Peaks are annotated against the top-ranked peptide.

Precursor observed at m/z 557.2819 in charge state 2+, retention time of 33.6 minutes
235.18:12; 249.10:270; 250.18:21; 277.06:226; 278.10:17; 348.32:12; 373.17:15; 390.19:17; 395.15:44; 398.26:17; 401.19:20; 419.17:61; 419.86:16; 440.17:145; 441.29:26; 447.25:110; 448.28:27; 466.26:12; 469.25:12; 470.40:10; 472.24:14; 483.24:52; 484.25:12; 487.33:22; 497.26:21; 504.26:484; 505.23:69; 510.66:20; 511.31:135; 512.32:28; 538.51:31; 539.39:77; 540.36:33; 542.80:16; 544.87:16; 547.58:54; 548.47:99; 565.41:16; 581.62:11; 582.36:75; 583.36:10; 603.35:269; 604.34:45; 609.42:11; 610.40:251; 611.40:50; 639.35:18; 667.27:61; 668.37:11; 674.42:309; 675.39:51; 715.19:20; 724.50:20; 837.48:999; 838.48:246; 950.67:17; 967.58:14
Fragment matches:
837.48 y8
504.26 y5
674.42 y7
249.10 a2
603.35 y6
610.40 b5
838.48 b8
277.06 b2
440.17 b3
511.31 b4
447.25 y4
548.47 p-H2O^2
582.36 a5
505.23 y5+i
667.27 b6
419.17 y8^2
483.24 a4
675.39 y7+i
611.40 b5+i
604.34 y6+i
512.32 b4+i
448.28 y4+i
441.29 b3+i
487.33 y5-NH3
668.37 b6+i
Suggested sequence: YLYAVGGNEK
Confidence in the match: confident, 99%
PTMs: none; Monoisotopic mass: 1112.5502 Da; Mass error: -0.9 ppm; Share of listed intensity explained: 86%; Backbone bonds with an ion: 6 of 9; Precursor neutral mass: 1112.549 Da; Residues the ladder does not order: Y1-L2, G7-N8, E9-K10

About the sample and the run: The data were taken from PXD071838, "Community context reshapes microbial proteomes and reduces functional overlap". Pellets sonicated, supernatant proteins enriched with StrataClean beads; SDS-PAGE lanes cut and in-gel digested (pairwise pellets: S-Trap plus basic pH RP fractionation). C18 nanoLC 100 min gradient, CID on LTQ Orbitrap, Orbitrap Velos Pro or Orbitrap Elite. Protein digestion was performed with trypsin. The peptide ions were fragmented by CID. Low-resolution MS/MS; allow 0.5 m/z on fragment masses.